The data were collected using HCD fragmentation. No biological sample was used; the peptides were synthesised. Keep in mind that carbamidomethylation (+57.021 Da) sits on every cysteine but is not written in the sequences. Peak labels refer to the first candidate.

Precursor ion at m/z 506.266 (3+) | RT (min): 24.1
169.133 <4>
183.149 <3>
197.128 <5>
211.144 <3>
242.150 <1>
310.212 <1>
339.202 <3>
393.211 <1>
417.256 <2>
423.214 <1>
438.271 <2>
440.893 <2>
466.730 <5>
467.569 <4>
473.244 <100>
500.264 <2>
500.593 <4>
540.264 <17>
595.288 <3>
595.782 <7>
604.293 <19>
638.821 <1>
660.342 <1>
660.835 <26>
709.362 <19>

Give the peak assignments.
{"y3 +KNR": 417.256, "y5 +NE": 660.342, "y7++ +GQ": 423.214, "y8++ +S": 466.730, "y9++ +F": 540.264, "y10++ +Q": 604.293, "y11++ +L": 660.835, "y11+++": 440.893, "y12++ +P": 709.362, "y12+++": 473.244, "b2 +VP": 197.128, "b3 +L": 310.212, "b4 +Q": 438.271, "y10-H2O++": 595.288, "y10-NH3++": 595.782, "a2": 169.133, "parent-H2O+++": 500.264, "parent-NH3+++": 500.593, "internal-PL-CO": 183.149, "internal-PL": 211.144, "internal-LQ": 242.150, "internal-PLQ": 339.202}

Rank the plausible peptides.
* VPLQFSGQNEKNR, 0.99